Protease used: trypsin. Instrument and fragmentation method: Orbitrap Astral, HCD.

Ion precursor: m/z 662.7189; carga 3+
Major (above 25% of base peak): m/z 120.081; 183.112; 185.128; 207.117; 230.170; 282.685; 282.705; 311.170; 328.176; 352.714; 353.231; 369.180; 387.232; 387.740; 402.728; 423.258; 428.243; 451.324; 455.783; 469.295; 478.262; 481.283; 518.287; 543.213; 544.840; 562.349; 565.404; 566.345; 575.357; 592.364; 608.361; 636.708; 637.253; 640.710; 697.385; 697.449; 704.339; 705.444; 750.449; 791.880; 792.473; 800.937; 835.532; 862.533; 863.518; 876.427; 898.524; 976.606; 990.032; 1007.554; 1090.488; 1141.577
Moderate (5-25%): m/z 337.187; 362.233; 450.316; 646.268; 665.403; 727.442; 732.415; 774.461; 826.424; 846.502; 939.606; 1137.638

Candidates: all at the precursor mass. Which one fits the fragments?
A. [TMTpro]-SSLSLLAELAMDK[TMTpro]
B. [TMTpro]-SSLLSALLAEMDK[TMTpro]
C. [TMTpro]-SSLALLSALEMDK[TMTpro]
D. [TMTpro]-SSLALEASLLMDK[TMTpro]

Select B ([TMTpro]-SSLLSALLAEMDK[TMTpro]).

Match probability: 0.99
Ions assigned: 451.324 -> y1 | 566.345 -> y2 | 592.364 -> b3 | 697.385 -> y3 | 705.444 -> b4 | 774.461 -> b5-H2O | 792.473 -> b5 | 826.424 -> y4 | 863.518 -> b6 | 976.606 -> b7